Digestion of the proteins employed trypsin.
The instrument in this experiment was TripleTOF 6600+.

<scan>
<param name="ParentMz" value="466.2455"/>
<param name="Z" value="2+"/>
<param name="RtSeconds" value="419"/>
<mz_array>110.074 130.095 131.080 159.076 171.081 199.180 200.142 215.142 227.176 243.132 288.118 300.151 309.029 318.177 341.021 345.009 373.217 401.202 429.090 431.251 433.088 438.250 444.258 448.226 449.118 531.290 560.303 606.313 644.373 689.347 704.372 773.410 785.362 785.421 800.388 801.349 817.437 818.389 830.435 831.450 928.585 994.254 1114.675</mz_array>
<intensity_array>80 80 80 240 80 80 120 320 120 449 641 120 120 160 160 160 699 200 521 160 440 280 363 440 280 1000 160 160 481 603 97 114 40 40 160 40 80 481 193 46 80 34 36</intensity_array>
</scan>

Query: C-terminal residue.
Arginine (R)

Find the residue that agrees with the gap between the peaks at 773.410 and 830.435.
The residue mass of glycine (G) is 57.021, which matches the gap of 57.025.

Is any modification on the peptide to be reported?
No, there is none to report.

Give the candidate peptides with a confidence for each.
TGEISAPTR
Posterior probability: 99%

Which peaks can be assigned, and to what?
131.080 [a2], 159.076 [b2], 288.118 [b3], 373.217 [y3], 401.202 [b4], 444.258 [y4], 531.290 [y5], 644.373 [y6], 773.410 [y7], 830.435 [y8]

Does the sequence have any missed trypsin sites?
No missed cleavages.

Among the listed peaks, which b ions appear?
b2, b3 and b4.

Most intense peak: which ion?
The peak at m/z 531.290 is the ion y5, which here means the last 5 residues (SAPTR), charge 1+.